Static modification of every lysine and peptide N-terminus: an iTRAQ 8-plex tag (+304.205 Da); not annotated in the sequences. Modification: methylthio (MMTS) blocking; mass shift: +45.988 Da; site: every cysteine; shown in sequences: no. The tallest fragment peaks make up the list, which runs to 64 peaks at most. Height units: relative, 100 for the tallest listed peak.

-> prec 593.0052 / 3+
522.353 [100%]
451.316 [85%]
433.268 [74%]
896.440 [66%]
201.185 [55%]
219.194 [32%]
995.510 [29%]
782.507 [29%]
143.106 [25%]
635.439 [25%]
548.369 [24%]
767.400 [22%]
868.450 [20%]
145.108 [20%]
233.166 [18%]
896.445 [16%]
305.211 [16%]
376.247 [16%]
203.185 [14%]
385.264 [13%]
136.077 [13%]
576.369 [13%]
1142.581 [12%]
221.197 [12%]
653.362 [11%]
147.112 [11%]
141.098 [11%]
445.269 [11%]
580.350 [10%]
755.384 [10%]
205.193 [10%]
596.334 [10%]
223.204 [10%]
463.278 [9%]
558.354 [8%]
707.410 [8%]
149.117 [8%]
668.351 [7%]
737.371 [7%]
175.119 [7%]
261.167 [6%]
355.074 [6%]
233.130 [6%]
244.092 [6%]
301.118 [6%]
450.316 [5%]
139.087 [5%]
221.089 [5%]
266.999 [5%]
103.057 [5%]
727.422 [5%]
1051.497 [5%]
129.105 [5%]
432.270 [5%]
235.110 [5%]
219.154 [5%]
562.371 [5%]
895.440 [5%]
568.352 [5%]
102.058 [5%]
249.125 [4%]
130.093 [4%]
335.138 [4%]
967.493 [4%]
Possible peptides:
  QYGNEVFLAK [99%]
Modifications: only the fixed ones
Explained intensity: 51%
Protein's organism: Homo sapiens
Fragment matches: y2 at 522.35, y1 at 451.32, b1 at 433.27, b5 at 896.44, b6 at 995.51, y4 at 782.51, y3 at 635.44, b4 at 767.40, a5 at 868.45, cleaved tag at 305.21, imm(Y) at 136.08, b7 at 1142.58, b3 at 653.36, b2 at 596.33, int(NE) at 244.09

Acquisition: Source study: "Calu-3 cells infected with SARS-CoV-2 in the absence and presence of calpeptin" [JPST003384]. The sample is from Homo sapiens. Cell lysate proteins digested and fractionated (apparently cation exchange, CEX fractions); 85 min LC gradient on a TripleTOF 5600. The sample: strain: Calu-3; material: cells. Proteolytic enzyme: trypsin. The spectra were recorded on TripleTOF 5600.